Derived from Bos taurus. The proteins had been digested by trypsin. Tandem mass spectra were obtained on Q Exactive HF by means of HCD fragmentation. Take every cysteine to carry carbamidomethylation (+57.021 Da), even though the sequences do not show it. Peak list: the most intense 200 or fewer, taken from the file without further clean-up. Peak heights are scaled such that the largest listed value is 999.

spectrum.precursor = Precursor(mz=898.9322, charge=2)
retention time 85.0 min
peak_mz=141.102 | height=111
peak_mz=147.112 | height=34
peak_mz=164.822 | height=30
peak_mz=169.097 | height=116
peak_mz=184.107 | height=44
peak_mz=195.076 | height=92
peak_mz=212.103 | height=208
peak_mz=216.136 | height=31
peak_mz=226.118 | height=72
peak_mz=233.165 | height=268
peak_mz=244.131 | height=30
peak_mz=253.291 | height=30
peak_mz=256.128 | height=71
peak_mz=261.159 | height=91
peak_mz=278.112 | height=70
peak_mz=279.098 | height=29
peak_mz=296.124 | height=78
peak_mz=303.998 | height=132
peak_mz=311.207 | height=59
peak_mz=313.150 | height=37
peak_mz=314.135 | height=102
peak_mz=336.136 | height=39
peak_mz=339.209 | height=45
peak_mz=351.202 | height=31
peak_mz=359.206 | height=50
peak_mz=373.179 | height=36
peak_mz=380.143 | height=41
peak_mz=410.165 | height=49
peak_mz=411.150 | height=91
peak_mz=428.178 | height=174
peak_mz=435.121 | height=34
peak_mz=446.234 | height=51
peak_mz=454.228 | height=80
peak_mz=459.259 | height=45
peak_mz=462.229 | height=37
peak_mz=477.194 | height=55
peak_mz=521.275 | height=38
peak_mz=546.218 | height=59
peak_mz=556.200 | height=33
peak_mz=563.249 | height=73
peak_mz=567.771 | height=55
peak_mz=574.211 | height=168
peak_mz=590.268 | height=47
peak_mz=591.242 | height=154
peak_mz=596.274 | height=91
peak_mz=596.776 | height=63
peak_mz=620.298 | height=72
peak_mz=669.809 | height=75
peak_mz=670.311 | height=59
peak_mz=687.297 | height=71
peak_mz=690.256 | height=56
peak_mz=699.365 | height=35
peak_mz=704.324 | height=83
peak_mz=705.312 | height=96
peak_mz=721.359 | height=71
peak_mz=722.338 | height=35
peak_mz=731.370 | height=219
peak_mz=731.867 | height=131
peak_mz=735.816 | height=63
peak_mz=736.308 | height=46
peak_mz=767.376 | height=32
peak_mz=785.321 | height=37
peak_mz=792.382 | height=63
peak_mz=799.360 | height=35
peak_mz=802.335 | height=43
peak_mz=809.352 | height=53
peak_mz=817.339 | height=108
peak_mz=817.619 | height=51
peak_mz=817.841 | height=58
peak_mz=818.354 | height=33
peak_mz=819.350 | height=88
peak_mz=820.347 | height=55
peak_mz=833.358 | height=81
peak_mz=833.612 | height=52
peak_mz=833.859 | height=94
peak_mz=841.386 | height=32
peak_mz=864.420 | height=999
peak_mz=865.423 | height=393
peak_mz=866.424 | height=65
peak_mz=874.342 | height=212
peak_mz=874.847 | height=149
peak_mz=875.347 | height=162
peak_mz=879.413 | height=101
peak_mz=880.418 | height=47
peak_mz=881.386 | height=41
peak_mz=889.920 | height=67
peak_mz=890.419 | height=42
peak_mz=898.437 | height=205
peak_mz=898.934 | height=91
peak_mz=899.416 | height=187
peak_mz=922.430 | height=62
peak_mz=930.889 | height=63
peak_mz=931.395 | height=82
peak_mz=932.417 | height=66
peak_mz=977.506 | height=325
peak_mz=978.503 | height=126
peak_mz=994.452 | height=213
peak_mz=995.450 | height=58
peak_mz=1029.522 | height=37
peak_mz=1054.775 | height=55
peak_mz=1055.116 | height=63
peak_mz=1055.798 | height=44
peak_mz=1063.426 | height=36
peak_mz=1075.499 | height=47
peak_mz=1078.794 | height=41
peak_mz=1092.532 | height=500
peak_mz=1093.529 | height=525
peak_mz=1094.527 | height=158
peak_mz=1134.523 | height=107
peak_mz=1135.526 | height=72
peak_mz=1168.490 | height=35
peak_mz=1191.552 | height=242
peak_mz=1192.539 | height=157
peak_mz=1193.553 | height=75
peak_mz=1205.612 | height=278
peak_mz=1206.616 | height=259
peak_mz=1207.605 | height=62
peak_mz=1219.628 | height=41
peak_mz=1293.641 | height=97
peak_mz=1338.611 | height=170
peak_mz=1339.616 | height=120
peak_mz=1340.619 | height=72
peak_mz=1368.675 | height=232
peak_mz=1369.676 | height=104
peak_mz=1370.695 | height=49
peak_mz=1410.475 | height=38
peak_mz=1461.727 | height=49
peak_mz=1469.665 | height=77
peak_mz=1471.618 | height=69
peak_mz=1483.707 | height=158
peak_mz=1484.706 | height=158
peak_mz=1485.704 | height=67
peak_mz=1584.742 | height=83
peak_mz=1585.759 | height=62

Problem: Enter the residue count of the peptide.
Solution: It contains 17 residues.

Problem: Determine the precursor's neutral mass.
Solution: Using (m/z − 1.00728) × 2, the mass is 1795.850 Da.

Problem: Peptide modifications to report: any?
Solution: Affirmative: oxidation on M15.

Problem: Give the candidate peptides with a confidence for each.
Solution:
* MGFPASIVDSAAENM[Oxidation]IK	probable, 95%

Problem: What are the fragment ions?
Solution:
* 147.112 = y1
* 521.275 = y4
* 721.359 = y6
* 792.382 = y7
* 879.413 = y8
* 994.452 = y9
* 1093.529 = y10
* 1293.641 = y12
* 1461.727 = y14
* 731.370 = y14^2+
* 336.136 = b3
* 704.324 = y6-17
* 1029.522 = y10-64
* 1075.499 = y10-18
* 699.365 = y14-64^2+
* 889.920 = p-18^2+
* 898.934 = p^2+
* 731.867 = y14^2+ isotope
* 880.418 = y8 isotope
* 890.419 = p-18^2+ isotope
* 995.450 = y9 isotope
* 1094.527 = y10 isotope
Further peaks fit a co-eluting peptide: NPTDYIDLPFSSSPSR (2+), giving b2 212.103, b3 313.150, y3 359.206, b4 428.178, y4 446.234, b5 591.242, y6 620.298, b7 819.350, y8 864.420, y9 977.506, y10 1092.532, y11 1205.612, y12 1368.675, y13 1483.707